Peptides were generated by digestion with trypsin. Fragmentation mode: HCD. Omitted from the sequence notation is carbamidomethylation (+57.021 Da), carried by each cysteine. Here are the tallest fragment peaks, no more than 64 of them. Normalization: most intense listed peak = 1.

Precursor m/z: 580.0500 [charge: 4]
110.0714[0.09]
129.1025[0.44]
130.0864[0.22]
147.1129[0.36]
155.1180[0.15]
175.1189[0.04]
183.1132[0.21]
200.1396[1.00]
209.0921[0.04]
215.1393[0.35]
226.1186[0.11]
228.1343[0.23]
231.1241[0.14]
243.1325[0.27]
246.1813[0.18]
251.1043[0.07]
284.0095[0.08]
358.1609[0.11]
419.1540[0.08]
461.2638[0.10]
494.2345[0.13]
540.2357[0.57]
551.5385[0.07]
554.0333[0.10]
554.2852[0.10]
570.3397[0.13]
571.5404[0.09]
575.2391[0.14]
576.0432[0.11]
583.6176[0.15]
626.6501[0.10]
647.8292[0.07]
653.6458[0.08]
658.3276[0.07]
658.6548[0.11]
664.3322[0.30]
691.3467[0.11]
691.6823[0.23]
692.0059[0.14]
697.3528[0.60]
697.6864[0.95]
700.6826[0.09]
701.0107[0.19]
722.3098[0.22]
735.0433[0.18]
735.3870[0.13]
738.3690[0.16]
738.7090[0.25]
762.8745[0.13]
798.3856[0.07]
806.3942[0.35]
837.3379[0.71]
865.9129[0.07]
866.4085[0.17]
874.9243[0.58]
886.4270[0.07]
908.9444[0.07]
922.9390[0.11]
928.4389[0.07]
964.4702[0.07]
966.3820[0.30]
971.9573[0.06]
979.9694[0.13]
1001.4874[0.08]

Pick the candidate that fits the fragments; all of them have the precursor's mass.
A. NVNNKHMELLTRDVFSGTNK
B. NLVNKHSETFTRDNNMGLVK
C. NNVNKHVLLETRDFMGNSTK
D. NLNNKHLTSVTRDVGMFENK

Answer: B
Looking at matched b and y ions, we get 3 for A, 13 for B, 2 for C and 4 for D.

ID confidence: high, 99%
Fragment ions: a2 200.1396, y18^3 isotope 697.6864, y18^3 697.3528, y15^2 874.9243, y1-H2O 129.1025, y1 147.1129, y14^2 806.3942, y17^3 664.3322, b2 228.1343, y1-NH3 130.0864, y19^3 735.0433, y2 246.1813, y15-NH3^2 866.4085, y15^3 583.6176, y13^2 762.8745, b17^2 979.9694, immonium H 110.0714, b17^3 653.6458, y15-H2O^2 865.9129, y11^2 647.8292, y19^4 551.5385